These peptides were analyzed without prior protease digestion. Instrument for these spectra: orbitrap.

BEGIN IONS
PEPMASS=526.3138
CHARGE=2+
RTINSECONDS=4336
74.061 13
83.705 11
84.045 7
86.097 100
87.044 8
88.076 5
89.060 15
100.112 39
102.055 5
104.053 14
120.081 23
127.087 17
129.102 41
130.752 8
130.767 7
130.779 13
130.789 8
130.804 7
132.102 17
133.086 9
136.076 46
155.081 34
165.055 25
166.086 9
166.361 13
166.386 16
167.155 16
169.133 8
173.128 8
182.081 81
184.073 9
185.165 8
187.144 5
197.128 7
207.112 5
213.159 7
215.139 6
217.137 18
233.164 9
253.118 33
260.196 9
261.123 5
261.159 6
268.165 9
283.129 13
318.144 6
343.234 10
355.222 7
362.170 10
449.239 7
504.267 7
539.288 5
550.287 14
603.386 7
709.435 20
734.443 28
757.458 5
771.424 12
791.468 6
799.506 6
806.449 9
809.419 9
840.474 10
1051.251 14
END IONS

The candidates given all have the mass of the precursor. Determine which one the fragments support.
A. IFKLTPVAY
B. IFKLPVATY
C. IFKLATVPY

A = IFKLTPVAY. For the b and y ions, the match counts are 8 for A, 5 for B and 4 for C.

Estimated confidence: 0.99
Labelled peaks:
74.06 immonium T
86.10 immonium L/I
120.08 immonium F
136.08 immonium Y
182.08 y1
233.16 a2
253.12 y2
261.16 b2
268.17 int(PVA)
343.23 int(KLT)
449.24 y4
550.29 y5
603.39 b5
791.47 y7
799.51 b7